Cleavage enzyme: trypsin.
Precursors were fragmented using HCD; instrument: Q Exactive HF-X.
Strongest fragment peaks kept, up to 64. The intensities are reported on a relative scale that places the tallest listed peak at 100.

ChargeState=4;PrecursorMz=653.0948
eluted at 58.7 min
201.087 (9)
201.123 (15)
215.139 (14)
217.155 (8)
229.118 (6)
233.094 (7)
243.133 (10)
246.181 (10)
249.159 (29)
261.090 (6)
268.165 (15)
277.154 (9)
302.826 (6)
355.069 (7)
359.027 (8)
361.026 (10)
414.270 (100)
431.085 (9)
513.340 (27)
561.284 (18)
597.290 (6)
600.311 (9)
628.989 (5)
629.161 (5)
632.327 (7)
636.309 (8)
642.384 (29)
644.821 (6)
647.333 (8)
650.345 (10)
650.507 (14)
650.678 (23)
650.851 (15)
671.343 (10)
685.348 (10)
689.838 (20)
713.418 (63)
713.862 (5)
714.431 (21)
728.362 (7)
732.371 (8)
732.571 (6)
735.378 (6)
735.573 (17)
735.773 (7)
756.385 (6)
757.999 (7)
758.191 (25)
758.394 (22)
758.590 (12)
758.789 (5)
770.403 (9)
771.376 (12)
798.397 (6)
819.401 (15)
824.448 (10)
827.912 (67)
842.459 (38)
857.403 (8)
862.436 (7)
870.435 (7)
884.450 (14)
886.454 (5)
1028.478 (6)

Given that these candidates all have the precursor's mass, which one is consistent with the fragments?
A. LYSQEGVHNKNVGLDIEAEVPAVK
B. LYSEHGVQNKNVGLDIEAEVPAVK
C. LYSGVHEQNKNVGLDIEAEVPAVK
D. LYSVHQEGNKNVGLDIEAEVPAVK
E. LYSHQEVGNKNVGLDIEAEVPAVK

Chosen: D (LYSVHQEGNKNVGLDIEAEVPAVK).

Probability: 99%
Assigned peaks:
| m/z | ion |
|---|---|
| 246.181 | y(2) |
| 414.270 | y(4) |
| 513.340 | y(5) |
| 642.384 | y(6) |
| 713.418 | y(7) |
| 842.459 | y(8) |
| 277.154 | b(2) |
| 600.311 | b(5) |
| 728.362 | b(6) |
| 857.403 | b(7) |
| 1028.478 | b(9) |
| 685.348 | b(12)(2+) |
| 713.862 | b(13)(2+) |
| 770.403 | b(14)(2+) |
| 827.912 | b(15)(2+) |
| 884.450 | b(16)(2+) |
| 824.448 | y(8)-H2O |
| 819.401 | b(15)-NH3(2+) |
| 249.159 | a(2) |
| 201.087 | int EA |
| 201.123 | int LD-CO |
| 215.139 | int IE-CO |
| 229.118 | int LD |
| 243.133 | int IE |
| 268.165 | int VPA |